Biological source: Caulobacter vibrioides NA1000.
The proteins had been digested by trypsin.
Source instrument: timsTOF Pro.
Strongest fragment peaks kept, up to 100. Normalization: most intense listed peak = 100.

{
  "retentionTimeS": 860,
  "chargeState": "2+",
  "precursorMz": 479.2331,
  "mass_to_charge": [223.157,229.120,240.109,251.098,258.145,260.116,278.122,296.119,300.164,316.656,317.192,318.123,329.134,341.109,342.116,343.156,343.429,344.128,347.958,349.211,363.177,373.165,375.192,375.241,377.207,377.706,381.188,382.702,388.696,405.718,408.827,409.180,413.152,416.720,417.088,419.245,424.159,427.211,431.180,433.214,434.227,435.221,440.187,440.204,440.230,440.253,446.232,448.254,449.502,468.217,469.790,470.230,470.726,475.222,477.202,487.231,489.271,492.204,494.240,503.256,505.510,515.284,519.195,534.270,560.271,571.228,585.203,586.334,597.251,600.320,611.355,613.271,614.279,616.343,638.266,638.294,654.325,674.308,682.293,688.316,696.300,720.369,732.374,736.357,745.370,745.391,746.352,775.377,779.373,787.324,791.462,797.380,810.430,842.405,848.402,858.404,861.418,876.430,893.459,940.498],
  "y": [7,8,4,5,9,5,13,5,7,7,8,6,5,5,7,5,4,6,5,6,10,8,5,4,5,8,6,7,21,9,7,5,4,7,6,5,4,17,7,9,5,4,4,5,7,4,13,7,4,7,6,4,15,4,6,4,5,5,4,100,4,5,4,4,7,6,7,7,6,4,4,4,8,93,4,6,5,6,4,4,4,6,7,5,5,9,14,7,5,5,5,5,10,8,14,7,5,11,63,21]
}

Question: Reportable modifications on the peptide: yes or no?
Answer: Affirmative: oxidation on M1.

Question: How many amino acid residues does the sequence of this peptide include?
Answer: A total of 9 residues.

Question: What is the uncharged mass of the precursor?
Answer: Evaluating 2 × (m/z − 1.00728) gives 956.452 Da.

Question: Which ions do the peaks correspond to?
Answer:
y3 +AAR	317.192
y4 +E	446.232
y5 +G	503.256
y6 +L	616.343
y7²⁺ +H	377.207
y8 +G	810.430
y8²⁺	405.718
y3-NH3	300.164
precursor-H2O²⁺	470.230
precursor-NH3²⁺	470.726

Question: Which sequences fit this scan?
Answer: M[Oxidation]GHLGEAAR
Estimated probability: 0.99
Alternatives: none

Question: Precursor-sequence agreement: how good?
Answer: Calculated m/z: 479.2322; error: +1.9 ppm.

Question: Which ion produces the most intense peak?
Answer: m/z 503.256 is due to y5, that is, the last 5 residues (GEAAR), charge 1+.